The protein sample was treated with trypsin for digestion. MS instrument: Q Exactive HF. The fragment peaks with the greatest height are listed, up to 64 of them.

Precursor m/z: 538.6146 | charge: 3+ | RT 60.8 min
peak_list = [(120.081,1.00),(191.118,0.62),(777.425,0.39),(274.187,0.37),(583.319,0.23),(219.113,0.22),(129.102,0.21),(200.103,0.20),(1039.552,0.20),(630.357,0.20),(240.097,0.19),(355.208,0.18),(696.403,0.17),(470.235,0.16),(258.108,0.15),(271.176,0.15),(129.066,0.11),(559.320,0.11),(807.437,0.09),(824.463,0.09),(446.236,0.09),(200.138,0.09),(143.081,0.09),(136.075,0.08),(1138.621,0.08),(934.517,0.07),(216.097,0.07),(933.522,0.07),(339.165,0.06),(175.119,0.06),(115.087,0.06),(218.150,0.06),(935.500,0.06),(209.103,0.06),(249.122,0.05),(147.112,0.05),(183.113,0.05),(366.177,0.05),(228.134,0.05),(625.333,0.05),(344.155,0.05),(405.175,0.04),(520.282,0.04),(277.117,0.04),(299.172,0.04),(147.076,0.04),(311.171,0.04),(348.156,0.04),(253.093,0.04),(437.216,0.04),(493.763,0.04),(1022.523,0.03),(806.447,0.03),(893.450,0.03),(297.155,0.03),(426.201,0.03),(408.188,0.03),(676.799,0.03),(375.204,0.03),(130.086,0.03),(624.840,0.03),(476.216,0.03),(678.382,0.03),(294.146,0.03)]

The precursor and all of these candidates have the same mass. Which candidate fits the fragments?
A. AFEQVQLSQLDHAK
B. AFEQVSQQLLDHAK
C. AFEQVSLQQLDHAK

Answer: B

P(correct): 0.99
Fragment annotation:
- 120.08: F immonium
- 191.12: a(2)
- 583.32: y(5)
- 219.11: b(2)
- 129.10: y(1)-18
- 1039.55: y(9)
- 240.10: int EQ-18
- 355.21: y(3)
- 696.40: y(6)
- 470.24: y(4)
- 258.11: int EQ
- 807.44: y(7)-17
- 824.46: y(7)
- 200.14: y(2)-18
- 1138.62: y(10)
- 934.52: y(8)-18
- 216.10: int SQ
- 218.15: y(2)
- 935.50: y(8)-17
- 209.10: int HA
- 249.12: int FE-28
- 147.11: y(1)
- 366.18: int LDH
- 228.13: int QV
- 625.33: y(11)-17^2
- 344.16: int SQQ
- 405.18: int FEQ
- 520.28: y(9)^2
- 277.12: int FE
- 348.16: b(3)
- 253.09: int DH
- 437.22: int LDHA
- 1022.52: y(9)-17
- 806.45: y(7)-18
- 130.09: y(1)-17
- 624.84: y(11)-18^2
- 476.22: b(4)
Probable co-eluting peptide: AAGVFAIGDVR, 2+, precursor 538.30. Ions: b(2) 143.08, y(1) 175.12, b(3) 200.10, y(2) 274.19, b(4) 299.17, b(5) 446.24, y(5) 559.32, b(7) 630.36, y(7) 777.43